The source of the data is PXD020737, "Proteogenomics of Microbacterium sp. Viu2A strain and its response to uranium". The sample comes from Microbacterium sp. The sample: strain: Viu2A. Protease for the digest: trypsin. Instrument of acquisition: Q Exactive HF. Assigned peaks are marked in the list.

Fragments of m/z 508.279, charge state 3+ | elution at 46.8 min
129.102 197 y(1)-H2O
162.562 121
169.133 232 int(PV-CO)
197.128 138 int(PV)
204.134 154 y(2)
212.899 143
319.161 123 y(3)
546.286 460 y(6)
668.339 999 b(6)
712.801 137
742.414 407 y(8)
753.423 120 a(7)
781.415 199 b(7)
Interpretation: SPRPTEIPVGGIDGK
Confidence: 0.90
Molecular formula: C66H111N19O22
Monoisotopic mass: 1521.8151 Da
Intensity explained: 88%
Bond coverage: 5 of 14
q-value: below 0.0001
From protein: Bifunctional pyr operon transcriptional regulator/uracil phosphoribosyltransferase PyrR (pyrR, A0ACD4BB53)
Position in protein: 82-96
Measured neutral mass: 1521.815 Da
Stretches of unproven order: S1-E6, P8-V9, G10-I12, G14-K15